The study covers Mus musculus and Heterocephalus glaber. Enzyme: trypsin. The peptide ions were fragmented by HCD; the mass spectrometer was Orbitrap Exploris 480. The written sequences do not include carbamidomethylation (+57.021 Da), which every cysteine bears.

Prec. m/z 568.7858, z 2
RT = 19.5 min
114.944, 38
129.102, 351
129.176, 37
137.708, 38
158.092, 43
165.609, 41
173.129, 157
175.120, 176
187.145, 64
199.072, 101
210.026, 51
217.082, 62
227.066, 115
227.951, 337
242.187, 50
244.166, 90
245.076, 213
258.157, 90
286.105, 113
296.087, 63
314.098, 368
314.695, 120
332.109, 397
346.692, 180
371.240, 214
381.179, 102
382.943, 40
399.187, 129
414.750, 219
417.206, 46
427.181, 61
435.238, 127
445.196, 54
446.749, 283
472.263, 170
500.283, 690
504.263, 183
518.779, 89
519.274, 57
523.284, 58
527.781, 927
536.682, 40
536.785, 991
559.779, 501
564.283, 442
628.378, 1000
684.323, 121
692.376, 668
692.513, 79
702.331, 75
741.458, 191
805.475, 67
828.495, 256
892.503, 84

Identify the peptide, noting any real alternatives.
EDSIKEIM(ox)R
Assignment confidence: high

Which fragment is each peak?
y1-17 158.092, y1 175.120, a2 217.082, b2-18 227.066, b2 245.076, y2-64 258.157, b3-18 314.098, y5-64^2+ 314.695, b3 332.109, y5^2+ 346.692, y3-64 371.240, y7-64^2+ 414.750, b4-18 427.181, y3 435.238, b4 445.196, y7^2+ 446.749, y8-64^2+ 472.263, y4-64 500.283, y8^2+ 504.263, precursor-64^2+ 536.785, precursor-18^2+ 559.779, y4 564.283, y5-64 628.378, b6-18 684.323, y5 692.376, b6 702.331, y6-64 741.458, y7-64 828.495, y7 892.503